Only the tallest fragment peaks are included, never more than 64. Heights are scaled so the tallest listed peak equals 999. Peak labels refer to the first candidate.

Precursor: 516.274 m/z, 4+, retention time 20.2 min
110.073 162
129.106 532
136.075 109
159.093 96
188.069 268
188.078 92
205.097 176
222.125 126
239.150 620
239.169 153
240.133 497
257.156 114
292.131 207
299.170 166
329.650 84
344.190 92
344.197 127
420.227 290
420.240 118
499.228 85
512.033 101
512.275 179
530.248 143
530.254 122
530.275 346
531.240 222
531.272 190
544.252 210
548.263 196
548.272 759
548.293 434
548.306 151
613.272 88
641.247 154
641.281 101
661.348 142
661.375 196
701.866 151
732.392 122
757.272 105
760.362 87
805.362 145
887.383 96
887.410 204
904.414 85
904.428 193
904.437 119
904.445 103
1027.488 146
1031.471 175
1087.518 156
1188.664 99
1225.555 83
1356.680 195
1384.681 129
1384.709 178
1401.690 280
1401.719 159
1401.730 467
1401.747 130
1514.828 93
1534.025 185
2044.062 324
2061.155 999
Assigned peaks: 205.097 [y1 +W]; 292.131 [y2 +S]; 420.227 [y3 +K]; 548.293 [y4 +Q]; 661.375 [y5 +I]; 732.392 [y6 +A]; 544.252 [b4]; 329.650 [b5^2 +N]; 805.362 [b6 +F]; 904.428 [b7 +V]; 1401.730 [b12]; 1514.828 [b13 +I]; 530.275 [y4-H2O]; 887.410 [b7-NH3]; 1384.709 [b12-NH3]; 299.170 [AIN internal]; 110.073 [immonium H]; 136.075 [immonium Y]; 159.093 [immonium W]
Best candidate: KYDHNFVKAINAIQKSW, 0.99
Formula: C96H144N26O25 | Calculated monoisotopic mass: 2061.0796 Da | Cleavages seen: 10 of 16 | Source protein: Dipeptidyl peptidase 1 (CTSC, P53634) | Protein positions: 169-185 | Species: Homo sapiens | Observed mass: 2061.067 Da

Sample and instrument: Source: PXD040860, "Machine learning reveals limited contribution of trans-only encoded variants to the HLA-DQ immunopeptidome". Source species: Homo sapiens. Conditions of this sample: run type: fraction series; strain: IHW09090; material: HLA-homozygous B lymphoblastoid cells; medium: RPMI with 15% fetal bovine serum and sodium pyruvate; extract: HLA-DQ-bound peptides (SPVL3 antibody affinity eluate); fraction: RP-HPLC fraction 23. The samples were not digested with a protease. The mass spectrometer used for acquisition was TripleTOF 5600.